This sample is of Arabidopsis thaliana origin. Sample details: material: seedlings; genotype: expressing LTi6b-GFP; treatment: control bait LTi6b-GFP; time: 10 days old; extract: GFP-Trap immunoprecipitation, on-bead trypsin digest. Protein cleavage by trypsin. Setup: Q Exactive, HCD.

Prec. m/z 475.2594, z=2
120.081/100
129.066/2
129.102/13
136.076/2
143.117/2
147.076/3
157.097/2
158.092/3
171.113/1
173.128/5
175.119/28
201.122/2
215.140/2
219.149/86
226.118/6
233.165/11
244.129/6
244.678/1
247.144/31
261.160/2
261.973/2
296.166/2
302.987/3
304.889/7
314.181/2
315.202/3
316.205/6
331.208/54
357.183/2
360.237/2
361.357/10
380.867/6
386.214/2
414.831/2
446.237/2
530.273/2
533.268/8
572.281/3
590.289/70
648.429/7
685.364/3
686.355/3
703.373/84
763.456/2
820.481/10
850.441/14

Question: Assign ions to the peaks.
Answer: 120.081 (imm. F), 129.102 (internal GV-28), 143.117 (internal LG-28), 157.097 (internal GV), 158.092 (y1-17), 171.113 (internal LG), 175.119 (y1), 219.149 (a2), 233.165 (internal FL-28), 247.144 (b2), 261.160 (internal FL), 314.181 (y3-17), 331.208 (y3), 446.237 (y4), 533.268 (y5), 572.281 (y6-18), 590.289 (y6), 685.364 (y7-18), 703.373 (y7), 850.441 (y8)

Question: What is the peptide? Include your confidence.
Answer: VFLGSDGVR [99%]

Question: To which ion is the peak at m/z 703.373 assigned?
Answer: The peak at m/z 703.373 is assigned to y7, which represents the last 7 residues (LGSDGVR), charge 1+.

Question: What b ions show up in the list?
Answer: b2.